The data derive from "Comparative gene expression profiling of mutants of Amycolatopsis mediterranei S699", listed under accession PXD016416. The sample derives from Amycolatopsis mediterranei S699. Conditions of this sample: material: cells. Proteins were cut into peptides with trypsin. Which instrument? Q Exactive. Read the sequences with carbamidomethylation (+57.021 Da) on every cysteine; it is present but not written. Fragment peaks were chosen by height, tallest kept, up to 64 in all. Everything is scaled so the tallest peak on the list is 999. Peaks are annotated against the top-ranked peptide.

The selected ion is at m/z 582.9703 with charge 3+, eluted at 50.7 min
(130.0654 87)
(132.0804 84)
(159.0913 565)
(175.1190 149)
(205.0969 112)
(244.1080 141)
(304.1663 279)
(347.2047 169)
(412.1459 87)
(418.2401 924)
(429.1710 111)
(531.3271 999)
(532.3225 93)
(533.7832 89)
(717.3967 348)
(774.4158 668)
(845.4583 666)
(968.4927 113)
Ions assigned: 175.12 [y1]; 347.20 [y3]; 418.24 [y4]; 531.33 [y5]; 717.40 [y6]; 774.42 [y7]; 845.46 [y8]; 205.10 [b2]; 304.17 [b3]; 244.11 [GW internal]; 159.09 [Imm-W]
Top hit: FGVVAGANDAAGWLATAR
P(correct): 99%
Mods: none
Theoretical neutral mass: 1745.8849 Da
Intensity explained: 88%
Bonds covered: 9 of 17
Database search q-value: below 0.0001
Protein: Coenzyme F420-dependent N5,N10-methenyltetrahydromethanopterin reductase (RAM_30115, A0A9R0P1C6)
Residues whose order the peaks leave open: F1-G2, V4-A10, T16-A17